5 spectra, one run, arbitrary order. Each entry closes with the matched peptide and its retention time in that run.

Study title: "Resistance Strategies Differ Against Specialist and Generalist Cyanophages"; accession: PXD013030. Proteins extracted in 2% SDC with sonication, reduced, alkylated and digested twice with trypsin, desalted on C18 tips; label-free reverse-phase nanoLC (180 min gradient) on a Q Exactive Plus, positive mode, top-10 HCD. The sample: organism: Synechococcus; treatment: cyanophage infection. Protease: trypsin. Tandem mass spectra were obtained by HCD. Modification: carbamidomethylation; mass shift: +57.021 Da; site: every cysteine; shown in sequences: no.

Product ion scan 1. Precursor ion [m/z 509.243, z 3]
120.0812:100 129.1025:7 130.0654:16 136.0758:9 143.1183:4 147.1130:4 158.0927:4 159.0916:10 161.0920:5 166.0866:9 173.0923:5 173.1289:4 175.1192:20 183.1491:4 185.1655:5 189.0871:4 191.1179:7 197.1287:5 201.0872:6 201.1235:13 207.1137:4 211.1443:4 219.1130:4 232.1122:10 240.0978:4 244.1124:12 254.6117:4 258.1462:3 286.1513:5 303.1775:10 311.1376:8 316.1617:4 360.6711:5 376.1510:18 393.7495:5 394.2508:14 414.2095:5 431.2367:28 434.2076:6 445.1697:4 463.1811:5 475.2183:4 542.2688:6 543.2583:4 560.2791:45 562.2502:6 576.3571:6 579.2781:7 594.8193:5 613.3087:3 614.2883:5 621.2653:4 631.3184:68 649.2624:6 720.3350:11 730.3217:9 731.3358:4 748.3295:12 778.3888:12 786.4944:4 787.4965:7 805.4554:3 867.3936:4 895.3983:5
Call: VPYDSWFAEQQR [confident]
Fragment ions:
120.0812 100 F immonium
129.1025 7 unknown
130.0654 16 unknown
136.0758 9 Y immonium
143.1183 4 unknown
147.1130 4 unknown
158.0927 4 y1-NH3
159.0916 10 W immonium
161.0920 5 unknown
166.0866 9 unknown
173.0923 5 internal AE-CO
173.1289 4 unknown
175.1192 20 y1
183.1491 4 unknown
185.1655 5 unknown
189.0871 4 unknown
191.1179 7 internal FA-CO
197.1287 5 b2
201.0872 6 internal AE
201.1235 13 unknown
207.1137 4 unknown
211.1443 4 unknown
219.1130 4 internal FA
232.1122 10 unknown
240.0978 4 unknown
244.1124 12 unknown
254.6117 4 unknown
258.1462 3 unknown
286.1513 5 y2-NH3
303.1775 10 y2
311.1376 8 unknown
316.1617 4 y5++
360.6711 5 unknown
376.1510 18 internal PYD
393.7495 5 unknown
394.2508 14 unknown
414.2095 5 y3-NH3
431.2367 28 y3
434.2076 6 unknown
445.1697 4 unknown
463.1811 5 internal PYDS
475.2183 4 b4
542.2688 6 y4-H2O
543.2583 4 y4-NH3
560.2791 45 y4
562.2502 6 b5
576.3571 6 unknown
579.2781 7 unknown
594.8193 5 unknown
613.3087 3 y5-H2O
614.2883 5 y5-NH3
621.2653 4 unknown
631.3184 68 y5
649.2624 6 internal PYDSW
720.3350 11 a6
730.3217 9 b6-H2O
731.3358 4 unknown
748.3295 12 b6
778.3888 12 y6
786.4944 4 unknown
787.4965 7 unknown
805.4554 3 unknown
867.3936 4 unknown
895.3983 5 b7
Recorded at 153.6 min

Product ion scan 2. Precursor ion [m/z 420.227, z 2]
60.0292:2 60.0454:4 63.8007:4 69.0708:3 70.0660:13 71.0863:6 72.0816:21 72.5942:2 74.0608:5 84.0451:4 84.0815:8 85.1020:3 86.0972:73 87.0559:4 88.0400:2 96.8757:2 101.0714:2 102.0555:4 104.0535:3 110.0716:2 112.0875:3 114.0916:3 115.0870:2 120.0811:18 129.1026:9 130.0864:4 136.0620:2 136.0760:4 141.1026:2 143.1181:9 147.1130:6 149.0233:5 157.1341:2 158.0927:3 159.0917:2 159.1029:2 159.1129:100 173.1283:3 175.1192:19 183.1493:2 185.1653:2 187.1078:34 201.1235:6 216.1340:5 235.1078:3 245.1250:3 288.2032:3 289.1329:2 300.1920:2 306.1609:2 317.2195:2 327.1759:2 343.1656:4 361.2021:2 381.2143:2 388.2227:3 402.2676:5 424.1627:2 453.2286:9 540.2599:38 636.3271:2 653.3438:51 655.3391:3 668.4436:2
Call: SVISFMR [probable]
Fragment ions:
60.0292 2 unknown
60.0454 4 a1
63.8007 4 unknown
69.0708 3 unknown
70.0660 13 unknown
71.0863 6 unknown
72.0816 21 V immonium
72.5942 2 unknown
74.0608 5 unknown
84.0451 4 unknown
84.0815 8 unknown
85.1020 3 unknown
86.0972 73 L/I immonium
87.0559 4 unknown
88.0400 2 unknown
96.8757 2 unknown
101.0714 2 unknown
102.0555 4 unknown
104.0535 3 M immonium
110.0716 2 unknown
112.0875 3 R-NH3 immonium
114.0916 3 unknown
115.0870 2 unknown
120.0811 18 F immonium
129.1026 9 unknown
130.0864 4 unknown
136.0620 2 unknown
136.0760 4 unknown
141.1026 2 unknown
143.1181 9 unknown
147.1130 6 unknown
149.0233 5 unknown
157.1341 2 unknown
158.0927 3 y1-NH3
159.0917 2 unknown
159.1029 2 unknown
159.1129 100 a2
173.1283 3 internal IS-CO
175.1192 19 y1
183.1493 2 unknown
185.1653 2 unknown
187.1078 34 b2
201.1235 6 internal IS
216.1340 5 unknown
235.1078 3 internal SF
245.1250 3 unknown
288.2032 3 unknown
289.1329 2 y2-NH3
300.1920 2 b3
306.1609 2 y2
317.2195 2 unknown
327.1759 2 y5++
343.1656 4 unknown
361.2021 2 unknown
381.2143 2 unknown
388.2227 3 unknown
402.2676 5 unknown
424.1627 2 unknown
453.2286 9 y3
540.2599 38 y4
636.3271 2 unknown
653.3438 51 y5
655.3391 3 unknown
668.4436 2 unknown
Recorded at 133.2 min

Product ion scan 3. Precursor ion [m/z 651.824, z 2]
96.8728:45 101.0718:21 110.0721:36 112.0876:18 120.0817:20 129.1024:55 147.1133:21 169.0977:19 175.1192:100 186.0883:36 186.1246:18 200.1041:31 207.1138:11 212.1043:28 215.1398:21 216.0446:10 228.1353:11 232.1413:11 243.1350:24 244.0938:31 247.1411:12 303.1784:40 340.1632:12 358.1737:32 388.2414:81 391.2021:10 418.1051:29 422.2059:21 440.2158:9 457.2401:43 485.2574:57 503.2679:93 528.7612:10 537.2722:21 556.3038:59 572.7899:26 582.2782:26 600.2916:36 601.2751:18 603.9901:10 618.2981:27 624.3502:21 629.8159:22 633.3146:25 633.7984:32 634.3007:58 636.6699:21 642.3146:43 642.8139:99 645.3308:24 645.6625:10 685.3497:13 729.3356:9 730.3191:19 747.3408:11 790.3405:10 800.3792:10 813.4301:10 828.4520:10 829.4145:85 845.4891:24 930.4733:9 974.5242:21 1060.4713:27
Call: GTAQVVEN[Deamidated]DGRR [confident]
Fragment ions:
96.8728 45 unknown
101.0718 21 Q immonium
110.0721 36 unknown
112.0876 18 R-NH3 immonium
120.0817 20 unknown
129.1024 55 unknown
147.1133 21 unknown
169.0977 19 unknown
175.1192 100 y1
186.0883 36 unknown
186.1246 18 unknown
200.1041 31 internal AQ
207.1138 11 unknown
212.1043 28 b3-H2O
215.1398 21 unknown
216.0446 10 unknown
228.1353 11 internal QV
232.1413 11 unknown
243.1350 24 unknown
244.0938 31 unknown
247.1411 12 unknown
303.1784 40 unknown
340.1632 12 b4-H2O
358.1737 32 b4
388.2414 81 y3
391.2021 10 unknown
418.1051 29 unknown
422.2059 21 unknown
440.2158 9 b5-NH3
457.2401 43 b5
485.2574 57 y4-H2O
503.2679 93 y4
528.7612 10 y9-NH3++
537.2722 21 y9++
556.3038 59 b6
572.7899 26 y10++
582.2782 26 unknown
600.2916 36 y5-H2O
601.2751 18 y5-NH3
603.9901 10 unknown
618.2981 27 y5
624.3502 21 unknown
629.8159 22 unknown
633.3146 25 unknown
633.7984 32 unknown
634.3007 58 unknown
636.6699 21 unknown
642.3146 43 unknown
642.8139 99 precursor-H2O++
645.3308 24 unknown
645.6625 10 unknown
685.3497 13 b7
729.3356 9 y6-H2O
730.3191 19 y6-NH3
747.3408 11 y6
790.3405 10 unknown
800.3792 10 b8
813.4301 10 unknown
828.4520 10 unknown
829.4145 85 unknown
845.4891 24 unknown
930.4733 9 unknown
974.5242 21 unknown
1060.4713 27 unknown
Recorded at 49.8 min

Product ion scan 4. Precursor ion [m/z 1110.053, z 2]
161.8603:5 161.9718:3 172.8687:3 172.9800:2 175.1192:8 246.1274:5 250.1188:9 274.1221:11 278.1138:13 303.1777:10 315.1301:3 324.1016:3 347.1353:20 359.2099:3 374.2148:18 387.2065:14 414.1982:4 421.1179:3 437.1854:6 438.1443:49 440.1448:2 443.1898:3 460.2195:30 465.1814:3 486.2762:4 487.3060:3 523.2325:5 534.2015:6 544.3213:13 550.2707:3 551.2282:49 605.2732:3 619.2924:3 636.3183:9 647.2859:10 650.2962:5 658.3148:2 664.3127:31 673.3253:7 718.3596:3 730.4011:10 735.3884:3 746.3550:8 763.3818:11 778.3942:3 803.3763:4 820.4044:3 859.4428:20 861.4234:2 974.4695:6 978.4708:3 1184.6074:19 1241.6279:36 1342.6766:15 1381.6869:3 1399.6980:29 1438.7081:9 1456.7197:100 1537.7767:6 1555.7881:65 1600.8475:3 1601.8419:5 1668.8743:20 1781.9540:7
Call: NYCLIVGGTGPLDEWGIAGAR [confident]
Fragment ions:
161.8603 5 unknown
161.9718 3 unknown
172.8687 3 unknown
172.9800 2 unknown
175.1192 8 y1
246.1274 5 internal CL-CO
250.1188 9 a2
274.1221 11 internal CL
278.1138 13 b2
303.1777 10 y3
315.1301 3 unknown
324.1016 3 internal YC
347.1353 20 unknown
359.2099 3 unknown
374.2148 18 y4
387.2065 14 internal CLI
414.1982 4 unknown
421.1179 3 b3-NH3
437.1854 6 internal YCL
438.1443 49 b3
440.1448 2 unknown
443.1898 3 unknown
460.2195 30 unknown
465.1814 3 unknown
486.2762 4 internal CLIV
487.3060 3 unknown
523.2325 5 a4
534.2015 6 b4-NH3
544.3213 13 y6
550.2707 3 internal YCLI
551.2282 49 b4
605.2732 3 unknown
619.2924 3 unknown
636.3183 9 a5
647.2859 10 b5-NH3
650.2962 5 unknown
658.3148 2 unknown
664.3127 31 b5
673.3253 7 unknown
718.3596 3 unknown
730.4011 10 y7
735.3884 3 a6
746.3550 8 b6-NH3
763.3818 11 b6
778.3942 3 y16++
803.3763 4 b7-NH3
820.4044 3 b7
859.4428 20 y8
861.4234 2 unknown
974.4695 6 y9
978.4708 3 b9
1184.6074 19 y11
1241.6279 36 y12
1342.6766 15 y13
1381.6869 3 y14-H2O
1399.6980 29 y14
1438.7081 9 y15-H2O
1456.7197 100 y15
1537.7767 6 y16-H2O
1555.7881 65 y16
1600.8475 3 unknown
1601.8419 5 unknown
1668.8743 20 y17
1781.9540 7 y18
Recorded at 208.2 min

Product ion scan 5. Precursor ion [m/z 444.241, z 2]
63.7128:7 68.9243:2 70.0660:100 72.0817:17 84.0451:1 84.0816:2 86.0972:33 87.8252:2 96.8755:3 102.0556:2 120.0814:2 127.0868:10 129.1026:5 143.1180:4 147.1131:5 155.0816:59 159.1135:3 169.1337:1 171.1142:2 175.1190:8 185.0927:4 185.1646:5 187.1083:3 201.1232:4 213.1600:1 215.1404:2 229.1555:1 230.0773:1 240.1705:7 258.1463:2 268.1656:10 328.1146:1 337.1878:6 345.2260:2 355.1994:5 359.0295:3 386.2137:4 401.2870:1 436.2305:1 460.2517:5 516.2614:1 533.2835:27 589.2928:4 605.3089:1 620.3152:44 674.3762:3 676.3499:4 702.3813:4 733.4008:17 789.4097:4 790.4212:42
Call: PGISPNFR [confident]
Fragment ions:
63.7128 7 unknown
68.9243 2 unknown
70.0660 100 P immonium
72.0817 17 unknown
84.0451 1 unknown
84.0816 2 unknown
86.0972 33 L/I immonium
87.8252 2 unknown
96.8755 3 unknown
102.0556 2 unknown
120.0814 2 F immonium
127.0868 10 a2
129.1026 5 unknown
143.1180 4 internal GI-CO
147.1131 5 unknown
155.0816 59 b2
159.1135 3 unknown
169.1337 1 unknown
171.1142 2 internal GI
175.1190 8 y1
185.0927 4 internal SP
185.1646 5 unknown
187.1083 3 unknown
201.1232 4 internal IS
213.1600 1 unknown
215.1404 2 unknown
229.1555 1 unknown
230.0773 1 unknown
240.1705 7 a3
258.1463 2 internal GIS
268.1656 10 b3
328.1146 1 unknown
337.1878 6 b4-H2O
345.2260 2 unknown
355.1994 5 b4
359.0295 3 unknown
386.2137 4 unknown
401.2870 1 unknown
436.2305 1 y3
460.2517 5 unknown
516.2614 1 y4-NH3
533.2835 27 y4
589.2928 4 unknown
605.3089 1 unknown
620.3152 44 y5
674.3762 3 unknown
676.3499 4 unknown
702.3813 4 unknown
733.4008 17 y6
789.4097 4 unknown
790.4212 42 y7
Recorded at 94.8 min